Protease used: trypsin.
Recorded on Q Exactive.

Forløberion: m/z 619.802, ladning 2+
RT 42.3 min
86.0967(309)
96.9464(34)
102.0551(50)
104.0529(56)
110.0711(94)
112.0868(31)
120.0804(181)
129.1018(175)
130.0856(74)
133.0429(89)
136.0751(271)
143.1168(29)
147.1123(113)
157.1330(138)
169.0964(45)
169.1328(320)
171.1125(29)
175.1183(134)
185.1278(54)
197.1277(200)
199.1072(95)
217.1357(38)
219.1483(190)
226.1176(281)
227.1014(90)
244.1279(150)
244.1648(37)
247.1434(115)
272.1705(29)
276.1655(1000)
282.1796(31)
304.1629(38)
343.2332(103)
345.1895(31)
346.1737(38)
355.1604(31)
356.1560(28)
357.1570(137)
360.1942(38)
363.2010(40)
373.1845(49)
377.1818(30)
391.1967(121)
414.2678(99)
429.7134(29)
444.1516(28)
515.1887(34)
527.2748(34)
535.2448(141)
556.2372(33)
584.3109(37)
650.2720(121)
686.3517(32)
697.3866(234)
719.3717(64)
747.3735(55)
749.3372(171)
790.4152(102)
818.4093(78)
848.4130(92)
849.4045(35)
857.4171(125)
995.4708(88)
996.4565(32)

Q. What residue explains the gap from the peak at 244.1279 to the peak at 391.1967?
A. The spacing of 147.0688 matches phenylalanine (F), whose residue mass is 147.0684.

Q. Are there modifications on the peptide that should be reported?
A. Yes. Present: deamidation on N10.

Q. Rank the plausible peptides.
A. GSVFVVDSGN[+0.9840]TR
Certainty: high

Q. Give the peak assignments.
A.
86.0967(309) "?"
96.9464(34) "?"
102.0551(50) "?"
104.0529(56) "?"
110.0711(94) "?"
112.0868(31) "immonium R-NH3"
120.0804(181) "immonium F"
129.1018(175) "?"
130.0856(74) "?"
133.0429(89) "?"
136.0751(271) "?"
143.1168(29) "?"
147.1123(113) "?"
157.1330(138) "?"
169.0964(45) "?"
169.1328(320) "?"
171.1125(29) "?"
175.1183(134) "y_1"
185.1278(54) "?"
197.1277(200) "?"
199.1072(95) "?"
217.1357(38) "?"
219.1483(190) "?"
226.1176(281) "b_3-H2O"
227.1014(90) "?"
244.1279(150) "b_3"
244.1648(37) "?"
247.1434(115) "?"
272.1705(29) "?"
276.1655(1000) "y_2"
282.1796(31) "?"
304.1629(38) "?"
343.2332(103) "?"
345.1895(31) "?"
346.1737(38) "?"
355.1604(31) "?"
356.1560(28) "?"
357.1570(137) "?"
360.1942(38) "?"
363.2010(40) "a_4"
373.1845(49) "b_4-H2O"
377.1818(30) "?"
391.1967(121) "b_4"
414.2678(99) "?"
429.7134(29) "?"
444.1516(28) "?"
515.1887(34) "?"
527.2748(34) "?"
535.2448(141) "y_5"
556.2372(33) "?"
584.3109(37) "?"
650.2720(121) "y_6"
686.3517(32) "b_7-H2O"
697.3866(234) "?"
719.3717(64) "?"
747.3735(55) "?"
749.3372(171) "y_7"
790.4152(102) "?"
818.4093(78) "?"
848.4130(92) "b_9"
849.4045(35) "?"
857.4171(125) "?"
995.4708(88) "y_9"
996.4565(32) "?"

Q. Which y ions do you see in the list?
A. y1, y2, y5, y6, y7 and y9.

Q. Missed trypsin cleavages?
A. It has none.